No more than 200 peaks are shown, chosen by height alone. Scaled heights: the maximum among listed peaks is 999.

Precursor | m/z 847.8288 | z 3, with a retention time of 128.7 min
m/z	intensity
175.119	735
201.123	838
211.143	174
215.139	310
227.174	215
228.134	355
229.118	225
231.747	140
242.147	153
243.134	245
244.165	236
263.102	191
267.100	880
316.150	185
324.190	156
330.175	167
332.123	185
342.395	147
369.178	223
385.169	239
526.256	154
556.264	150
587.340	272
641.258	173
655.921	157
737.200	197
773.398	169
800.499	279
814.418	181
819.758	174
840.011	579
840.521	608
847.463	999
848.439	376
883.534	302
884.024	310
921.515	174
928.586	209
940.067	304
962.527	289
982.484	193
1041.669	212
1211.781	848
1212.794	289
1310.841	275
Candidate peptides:
1. SLDSFLLSPEAAVGLLKGTALVLAR (high)
Mods: none
Formula: C116H197N29O34
Precursor mass error: +2.7 ppm
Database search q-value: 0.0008
Protein: Transportin-3 (TNPO3, Q9Y5L0)
Position in protein: 547-571
Taxon: Homo sapiens
Assignments: 175.119 -> y1 | 800.499 -> y8 | 928.586 -> y9 | 1041.669 -> y10 | 1211.781 -> y12 | 1310.841 -> y13 | 655.921 -> y13 2+ | 840.011 -> y17 2+ | 883.534 -> y18 2+ | 940.067 -> y19 2+ | 201.123 -> b2 | 316.150 -> b3 | 385.169 -> b4-H2O | 227.174 -> int(LL) | 228.134 -> int(AVG) | 229.118 -> int(LD) | 242.147 -> int(AAV) | 369.178 -> int(PEAA) | 1212.794 -> y12 iso1

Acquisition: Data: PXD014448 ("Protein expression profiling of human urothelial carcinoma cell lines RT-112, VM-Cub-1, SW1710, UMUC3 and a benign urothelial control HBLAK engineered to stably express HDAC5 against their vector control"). The biological source of the sample is Homo sapiens. Experimental condition: strain: UM-UC-3; material: cultured cells; genotype: HDAC5 overexpression (lentiviral); health: urothelial carcinoma; medium: DMEM GlutaMAX with 10% fetal calf serum. Digestion of the proteins employed trypsin. The fragmentation method was HCD, and the measurements were made on Q Exactive.